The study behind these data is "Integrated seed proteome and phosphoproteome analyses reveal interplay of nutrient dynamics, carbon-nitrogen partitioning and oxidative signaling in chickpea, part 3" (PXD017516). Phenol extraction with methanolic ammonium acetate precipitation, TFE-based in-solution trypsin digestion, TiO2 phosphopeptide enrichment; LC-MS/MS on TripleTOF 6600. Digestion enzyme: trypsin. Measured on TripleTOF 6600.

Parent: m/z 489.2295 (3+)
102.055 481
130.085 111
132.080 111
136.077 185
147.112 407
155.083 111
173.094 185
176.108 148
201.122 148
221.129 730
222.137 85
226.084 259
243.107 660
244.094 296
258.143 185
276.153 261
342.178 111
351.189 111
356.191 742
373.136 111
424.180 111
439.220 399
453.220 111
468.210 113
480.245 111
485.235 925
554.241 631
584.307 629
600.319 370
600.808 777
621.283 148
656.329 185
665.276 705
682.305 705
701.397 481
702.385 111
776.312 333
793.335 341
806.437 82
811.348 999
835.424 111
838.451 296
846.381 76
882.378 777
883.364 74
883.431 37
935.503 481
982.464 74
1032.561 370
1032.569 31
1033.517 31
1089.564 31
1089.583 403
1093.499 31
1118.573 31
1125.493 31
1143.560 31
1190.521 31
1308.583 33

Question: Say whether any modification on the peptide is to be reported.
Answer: No modifications to list.

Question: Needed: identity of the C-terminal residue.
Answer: Lysine (K)

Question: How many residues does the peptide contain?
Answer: Residues: 12.

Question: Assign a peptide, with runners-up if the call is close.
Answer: NQIEVAEQDYEK (very strong)

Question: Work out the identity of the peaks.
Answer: y1 +K = 147.112, y2 +E = 276.153, y3 +Y = 439.220, y4 +D = 554.241, y5 +Q = 682.305, y6 +E = 811.348, y7 +A = 882.378, b2 +NQ = 243.107, b3 +I = 356.191, b4 +E = 485.235, b5 +V = 584.307, b10 = 1190.521, y1-NH3 = 130.085, y2-H2O = 258.143, y5-NH3 = 665.276, y6-H2O = 793.335, b2-NH3 = 226.084, b4-NH3 = 468.210, int. QD = 244.094, int. EQD = 373.136, Imm-E = 102.055, Imm-Y = 136.077

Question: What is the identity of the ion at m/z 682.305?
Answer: The peak at m/z 682.305 is y5: the last 5 residues (QDYEK), charge 1+.

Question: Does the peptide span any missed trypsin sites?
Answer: No missed cleavages.

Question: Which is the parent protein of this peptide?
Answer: RuBisCO large subunit-binding protein subunit beta, chloroplastic (LOC101512130, A0A1S3DXB5), residues 398 to 409.